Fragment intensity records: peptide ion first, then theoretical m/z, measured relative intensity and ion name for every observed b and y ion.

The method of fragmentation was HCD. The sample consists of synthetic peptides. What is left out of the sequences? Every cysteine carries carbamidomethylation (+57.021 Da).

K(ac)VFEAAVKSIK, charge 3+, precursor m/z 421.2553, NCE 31
Peak: 147.113, Intensity: 0.330 (y1)
Peak: 238.166, Intensity: 0.010 (y4(2+))
Peak: 260.197, Intensity: 0.110 (y2)
Peak: 270.181, Intensity: 0.440 (b2)
Peak: 273.650, Intensity: 0.010 (b4(2+))
Peak: 287.700, Intensity: 0.060 (y5(2+))
Peak: 323.218, Intensity: 0.090 (y6(2+))
Peak: 347.229, Intensity: 0.490 (y3)
Peak: 358.737, Intensity: 0.220 (y7(2+))
Peak: 417.250, Intensity: 0.200 (b3)
Peak: 423.258, Intensity: 0.100 (y8(2+))
Peak: 475.324, Intensity: 0.460 (y4)
Peak: 496.792, Intensity: 0.540 (y9(2+))
Peak: 546.292, Intensity: 0.200 (b4)
Peak: 574.392, Intensity: 0.410 (y5)
Peak: 617.329, Intensity: 0.120 (b5)
Peak: 645.429, Intensity: 0.370 (y6)
Peak: 688.366, Intensity: 0.100 (b6)
Peak: 716.466, Intensity: 1.000 (y7)
Peak: 787.435, Intensity: 0.040 (b7)
Peak: 845.509, Intensity: 0.530 (y8)
Peak: 992.578, Intensity: 0.090 (y9)
Peak: 1002.562, Intensity: 0.040 (b9)

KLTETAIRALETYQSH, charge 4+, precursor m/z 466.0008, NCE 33
Peak: 156.077, Intensity: 1.000 (y1)
Peak: 242.186, Intensity: 0.070 (b2)
Peak: 243.109, Intensity: 0.260 (y2)
Peak: 267.619, Intensity: 0.040 (y4(2+))
Peak: 343.234, Intensity: 0.030 (b3)
Peak: 371.167, Intensity: 0.120 (y3)
Peak: 457.277, Intensity: 0.060 (b8(2+))
Peak: 472.277, Intensity: 0.050 (b4)
Peak: 492.795, Intensity: 0.110 (b9(2+))
Peak: 534.231, Intensity: 0.110 (y4)
Peak: 549.338, Intensity: 0.110 (b10(2+))
Peak: 552.775, Intensity: 0.010 (y9(2+))
Peak: 573.324, Intensity: 0.020 (b5)
Peak: 609.317, Intensity: 0.040 (y10(2+))
Peak: 613.859, Intensity: 0.150 (b11(2+))
Peak: 644.361, Intensity: 0.020 (b6)
Peak: 644.836, Intensity: 0.030 (y11(2+))
Peak: 664.383, Intensity: 0.040 (b12(2+))

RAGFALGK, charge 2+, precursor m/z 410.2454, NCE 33
Peak: 147.113, Intensity: 0.300 (y1)
Peak: 204.134, Intensity: 0.600 (y2)
Peak: 285.167, Intensity: 0.030 (b3)
Peak: 317.218, Intensity: 0.070 (y3)
Peak: 388.255, Intensity: 0.020 (y4)
Peak: 432.235, Intensity: 0.250 (b4)
Peak: 503.272, Intensity: 1.000 (b5)
Peak: 616.357, Intensity: 0.330 (b6)
Peak: 663.382, Intensity: 0.010 (y7)
Peak: 673.378, Intensity: 0.280 (b7)